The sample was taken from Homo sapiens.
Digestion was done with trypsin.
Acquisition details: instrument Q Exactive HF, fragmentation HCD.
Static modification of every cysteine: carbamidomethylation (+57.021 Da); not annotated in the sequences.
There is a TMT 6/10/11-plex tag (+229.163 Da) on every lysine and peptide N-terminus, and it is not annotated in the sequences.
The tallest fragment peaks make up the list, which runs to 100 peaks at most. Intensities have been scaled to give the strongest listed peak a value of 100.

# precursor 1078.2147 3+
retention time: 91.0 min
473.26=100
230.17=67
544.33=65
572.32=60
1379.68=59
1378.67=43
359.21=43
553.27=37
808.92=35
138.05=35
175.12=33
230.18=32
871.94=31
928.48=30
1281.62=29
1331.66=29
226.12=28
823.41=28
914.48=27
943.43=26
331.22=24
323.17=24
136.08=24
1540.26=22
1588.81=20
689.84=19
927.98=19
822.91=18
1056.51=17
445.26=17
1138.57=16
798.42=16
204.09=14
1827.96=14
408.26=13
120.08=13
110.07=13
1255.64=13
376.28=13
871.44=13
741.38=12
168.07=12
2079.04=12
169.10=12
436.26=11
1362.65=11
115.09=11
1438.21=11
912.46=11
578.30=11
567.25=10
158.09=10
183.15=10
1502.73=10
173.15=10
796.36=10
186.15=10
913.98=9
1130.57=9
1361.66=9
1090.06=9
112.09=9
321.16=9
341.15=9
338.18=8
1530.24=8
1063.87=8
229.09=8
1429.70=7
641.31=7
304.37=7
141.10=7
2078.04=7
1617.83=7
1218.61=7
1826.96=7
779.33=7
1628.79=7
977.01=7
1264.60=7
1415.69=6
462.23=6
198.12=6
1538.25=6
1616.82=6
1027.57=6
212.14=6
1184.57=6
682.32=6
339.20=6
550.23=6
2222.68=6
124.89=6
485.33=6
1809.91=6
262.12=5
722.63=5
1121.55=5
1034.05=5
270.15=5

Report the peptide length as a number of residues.
A total of 26 residues.

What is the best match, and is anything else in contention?
ENVPENSRPATGYPLPPQIFNESQYR
Estimated confidence: near certain, 99%

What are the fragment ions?
112.09 = immonium R-NH3, 120.08 = immonium F, 136.08 = immonium Y, 141.10 = PA-CO internal, 158.09 = y1-NH3, 169.10 = PA internal, 175.12 = y1, 198.12 = PQ-CO internal, 226.12 = PQ internal, 230.17 = whole tag, 262.12 = FN internal, 270.15 = PAT internal, 321.16 = y2-NH3, 323.17 = PPQ internal, 331.22 = a1, 338.18 = y2, 339.20 = PQI internal, 341.15 = PEN internal, 359.21 = b1, 436.26 = LPPQ internal, 445.26 = a2, 473.26 = b2, 544.33 = a3, 553.27 = y4, 572.32 = b3, 578.30 = b8^2+, 641.31 = y10^2+, 682.32 = y5, 689.84 = y11^2+, 741.38 = b12^2+, 779.33 = y6-NH3, 796.36 = y6, 798.42 = b5, 822.91 = b13^2+, 823.41 = b13^2+ M+1, 871.44 = b14^2+, 912.46 = b6, 927.98 = b15^2+, 928.48 = b15^2+ M+1, 943.43 = y7, 1056.51 = y8, 1138.57 = b8-NH3, 1184.57 = y9, 1264.60 = y10-NH3, 1281.62 = y10, 1361.66 = y11-NH3, 1362.65 = y11-NH3 M+1, 1378.67 = y11, 1379.68 = y11 M+1, 1588.81 = y13, 1616.82 = parent^2+, 2078.04 = y18, 2079.04 = y18 M+1

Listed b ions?
b1, b2, b3, b5, b6, b8, b12, b13, b14 and b15.

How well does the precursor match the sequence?
From the calculated m/z, 1078.2123, an error of +2.2 ppm follows.